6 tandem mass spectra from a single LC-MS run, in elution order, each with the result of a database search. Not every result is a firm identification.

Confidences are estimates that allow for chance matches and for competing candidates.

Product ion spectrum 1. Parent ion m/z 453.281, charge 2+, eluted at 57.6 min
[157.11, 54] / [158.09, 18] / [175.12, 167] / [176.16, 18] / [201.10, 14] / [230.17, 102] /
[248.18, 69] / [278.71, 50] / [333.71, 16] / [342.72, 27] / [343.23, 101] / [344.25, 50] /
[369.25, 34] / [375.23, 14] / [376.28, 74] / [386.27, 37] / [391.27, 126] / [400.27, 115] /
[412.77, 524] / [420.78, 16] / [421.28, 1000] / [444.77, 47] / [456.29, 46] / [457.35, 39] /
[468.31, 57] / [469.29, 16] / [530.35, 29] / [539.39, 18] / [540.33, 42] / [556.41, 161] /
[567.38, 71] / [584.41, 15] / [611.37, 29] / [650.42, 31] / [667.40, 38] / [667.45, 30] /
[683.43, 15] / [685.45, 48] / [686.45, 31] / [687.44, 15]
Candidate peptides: no peptide assigned

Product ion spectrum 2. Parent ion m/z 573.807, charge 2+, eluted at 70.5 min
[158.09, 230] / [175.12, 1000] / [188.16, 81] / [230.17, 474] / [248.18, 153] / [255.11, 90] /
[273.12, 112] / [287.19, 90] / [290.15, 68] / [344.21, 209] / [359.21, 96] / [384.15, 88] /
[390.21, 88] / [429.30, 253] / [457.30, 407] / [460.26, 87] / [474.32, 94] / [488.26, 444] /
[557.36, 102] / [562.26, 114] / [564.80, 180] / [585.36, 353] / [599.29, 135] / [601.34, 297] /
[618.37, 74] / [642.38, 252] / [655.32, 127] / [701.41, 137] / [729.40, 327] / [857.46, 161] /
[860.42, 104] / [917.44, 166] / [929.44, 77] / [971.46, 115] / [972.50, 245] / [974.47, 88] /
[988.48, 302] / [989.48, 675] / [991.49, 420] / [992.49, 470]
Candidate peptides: unknown

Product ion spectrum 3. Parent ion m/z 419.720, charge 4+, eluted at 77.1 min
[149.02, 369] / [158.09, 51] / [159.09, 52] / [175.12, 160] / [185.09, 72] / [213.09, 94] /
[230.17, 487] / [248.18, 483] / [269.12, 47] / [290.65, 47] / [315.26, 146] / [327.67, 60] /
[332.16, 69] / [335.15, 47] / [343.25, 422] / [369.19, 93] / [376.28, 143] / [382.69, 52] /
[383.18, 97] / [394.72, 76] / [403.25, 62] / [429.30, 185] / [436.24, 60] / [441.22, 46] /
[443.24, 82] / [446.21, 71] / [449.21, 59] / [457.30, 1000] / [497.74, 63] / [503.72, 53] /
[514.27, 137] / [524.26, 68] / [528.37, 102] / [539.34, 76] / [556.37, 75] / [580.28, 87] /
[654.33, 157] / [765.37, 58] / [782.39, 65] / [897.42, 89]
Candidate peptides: unknown

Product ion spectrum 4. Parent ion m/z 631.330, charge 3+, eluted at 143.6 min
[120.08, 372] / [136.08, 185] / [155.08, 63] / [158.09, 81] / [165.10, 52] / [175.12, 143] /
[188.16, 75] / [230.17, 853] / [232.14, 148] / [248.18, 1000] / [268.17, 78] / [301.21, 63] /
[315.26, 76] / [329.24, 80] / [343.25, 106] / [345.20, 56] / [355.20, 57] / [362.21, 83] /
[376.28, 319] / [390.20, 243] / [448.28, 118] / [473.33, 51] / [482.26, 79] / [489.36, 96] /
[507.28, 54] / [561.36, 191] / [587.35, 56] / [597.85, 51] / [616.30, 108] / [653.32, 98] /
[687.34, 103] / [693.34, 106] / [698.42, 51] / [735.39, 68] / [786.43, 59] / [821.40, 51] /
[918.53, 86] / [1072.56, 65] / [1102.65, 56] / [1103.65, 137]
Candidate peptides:
  [+229.1629]-VC[+57.0215]AC[+57.0215]NTVRDILEGR (0.65)
Peak labels: 175.12 y1 | 232.14 y2 | 587.35 y5 | 329.24 b1 | 653.32 b9^2+ | 158.09 y1-NH3 | 230.17 whole tag

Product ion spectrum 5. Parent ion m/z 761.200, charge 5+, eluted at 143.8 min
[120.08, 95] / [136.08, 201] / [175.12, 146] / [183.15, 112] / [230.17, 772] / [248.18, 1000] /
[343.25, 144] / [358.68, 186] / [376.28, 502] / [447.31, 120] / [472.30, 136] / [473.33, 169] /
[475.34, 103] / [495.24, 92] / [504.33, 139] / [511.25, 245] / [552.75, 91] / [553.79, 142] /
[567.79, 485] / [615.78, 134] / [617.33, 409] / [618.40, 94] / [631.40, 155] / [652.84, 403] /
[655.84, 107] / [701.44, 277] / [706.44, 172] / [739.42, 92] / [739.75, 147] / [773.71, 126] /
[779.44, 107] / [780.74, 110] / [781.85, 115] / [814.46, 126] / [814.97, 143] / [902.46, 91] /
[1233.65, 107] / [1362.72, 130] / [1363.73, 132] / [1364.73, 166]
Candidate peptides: no peptide assigned

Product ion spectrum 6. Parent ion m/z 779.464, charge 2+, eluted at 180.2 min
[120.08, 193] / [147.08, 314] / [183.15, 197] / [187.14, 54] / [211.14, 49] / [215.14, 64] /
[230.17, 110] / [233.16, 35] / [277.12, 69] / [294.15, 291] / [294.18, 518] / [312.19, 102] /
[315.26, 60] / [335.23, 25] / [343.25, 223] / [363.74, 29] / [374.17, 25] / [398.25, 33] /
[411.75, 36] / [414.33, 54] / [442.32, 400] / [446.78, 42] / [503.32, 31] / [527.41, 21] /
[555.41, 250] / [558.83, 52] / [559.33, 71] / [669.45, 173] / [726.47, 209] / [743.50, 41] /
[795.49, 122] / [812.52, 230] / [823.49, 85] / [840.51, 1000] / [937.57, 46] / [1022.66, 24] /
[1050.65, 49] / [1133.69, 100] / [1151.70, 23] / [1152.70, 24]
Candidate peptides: no confident match

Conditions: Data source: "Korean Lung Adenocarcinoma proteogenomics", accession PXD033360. The sample originates from Homo sapiens. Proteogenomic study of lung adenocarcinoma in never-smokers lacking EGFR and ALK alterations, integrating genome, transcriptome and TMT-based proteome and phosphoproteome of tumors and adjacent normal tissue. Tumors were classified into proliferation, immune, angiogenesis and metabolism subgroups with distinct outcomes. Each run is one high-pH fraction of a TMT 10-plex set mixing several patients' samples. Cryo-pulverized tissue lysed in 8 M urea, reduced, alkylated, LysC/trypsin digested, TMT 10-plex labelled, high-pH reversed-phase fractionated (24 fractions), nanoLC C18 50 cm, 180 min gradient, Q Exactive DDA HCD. The sample: material: lung tissue; clinical group: never-smoker lung adenocarcinoma without EGFR or ALK alteration; extract: tryptic peptides, high-pH reversed-phase fraction, global proteome; fraction: 1. The protease here was trypsin. Instrument: Q Exactive (fragmentation by HCD).